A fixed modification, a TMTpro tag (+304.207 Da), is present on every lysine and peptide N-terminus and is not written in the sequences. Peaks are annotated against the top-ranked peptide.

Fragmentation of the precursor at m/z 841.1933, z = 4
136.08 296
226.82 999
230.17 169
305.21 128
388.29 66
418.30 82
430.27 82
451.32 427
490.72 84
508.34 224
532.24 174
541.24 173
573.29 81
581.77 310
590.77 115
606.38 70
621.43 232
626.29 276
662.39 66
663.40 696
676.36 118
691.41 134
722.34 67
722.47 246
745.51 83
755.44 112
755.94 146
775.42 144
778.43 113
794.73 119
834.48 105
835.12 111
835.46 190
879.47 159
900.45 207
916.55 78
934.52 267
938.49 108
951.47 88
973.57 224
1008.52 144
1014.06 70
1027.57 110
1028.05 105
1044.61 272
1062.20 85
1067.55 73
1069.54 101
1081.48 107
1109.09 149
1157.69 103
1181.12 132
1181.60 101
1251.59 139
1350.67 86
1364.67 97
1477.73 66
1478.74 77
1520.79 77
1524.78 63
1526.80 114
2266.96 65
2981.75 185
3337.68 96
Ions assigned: 136.08 -> immonium Y, 305.21 -> cleaved tag, 418.30 -> b1, 451.32 -> y1, 573.29 -> y7++, 606.38 -> b3, 663.40 -> y3, 691.41 -> b7++, 755.44 -> b8++, 755.94 -> b8++ isotope, 778.43 -> y4, 834.48 -> b5, 879.47 -> y5, 900.45 -> b17+++, 934.52 -> b11++, 1008.52 -> y6, 1027.57 -> b12++, 1109.09 -> b13++
Best candidate: ISTVEDKQWTAWYHETDPDK
Posterior probability: 0.99
Mass error: -0.2 ppm
Backbone bonds with an ion: 13 of 19
Protein match: 2-methylcitrate dehydratase (Bd2500, Q6MKA6)

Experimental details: This one is from Bdellovibrio bacteriovorus HD100. Sample details: strain: HD100 and K-12 MG1655; material: cell pellet; genotype: wild type; medium: Ca/HEPES buffer. The protease used was trypsin. Spectra were acquired on Orbitrap Fusion Lumos.